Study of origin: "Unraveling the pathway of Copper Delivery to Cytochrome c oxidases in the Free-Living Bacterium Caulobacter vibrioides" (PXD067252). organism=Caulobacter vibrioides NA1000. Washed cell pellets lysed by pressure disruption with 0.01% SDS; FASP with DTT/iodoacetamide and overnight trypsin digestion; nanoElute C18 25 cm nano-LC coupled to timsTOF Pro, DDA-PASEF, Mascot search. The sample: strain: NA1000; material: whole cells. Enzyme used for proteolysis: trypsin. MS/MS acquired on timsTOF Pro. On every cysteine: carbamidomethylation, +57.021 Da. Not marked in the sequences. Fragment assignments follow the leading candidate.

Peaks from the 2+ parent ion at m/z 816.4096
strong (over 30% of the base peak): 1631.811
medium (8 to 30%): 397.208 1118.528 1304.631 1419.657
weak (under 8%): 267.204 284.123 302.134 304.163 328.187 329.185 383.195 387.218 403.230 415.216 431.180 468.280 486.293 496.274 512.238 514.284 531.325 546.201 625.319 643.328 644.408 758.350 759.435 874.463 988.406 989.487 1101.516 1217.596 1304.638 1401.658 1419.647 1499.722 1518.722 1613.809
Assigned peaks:
* 284.12 = internal VDS-H2O
* 302.13 = internal VDS
* 304.16 = y2+
* 328.19 = b3+
* 397.21 = b4-H2O+
* 403.23 = y3+
* 415.22 = b4+
* 431.18 = internal DSVE
* 486.29 = a5+
* 496.27 = b5-H2O+
* 514.28 = b5+
* 531.33 = y4+
* 625.32 = b6-H2O+
* 643.33 = b6+
* 644.41 = y5+
* 758.35 = b7+
* 759.44 = y6+
* 874.46 = y7+
* 988.41 = b9+
* 989.49 = y8+
* 1118.53 = y9+
* 1217.60 = y10+
* 1304.63 = y11+
* 1401.66 = y12-H2O+
* 1419.66 = y12+
* 1518.72 = y13+
* 1631.81 = prec+
Plausible peptides:
1. LVDSVEDDDLKVER (prob. 0.99)
Formula: C68H114N18O28
Protein's organism: Caulobacter vibrioides
Observed mass: 1630.805 Da
Residues whose order the peaks leave open: E13-R14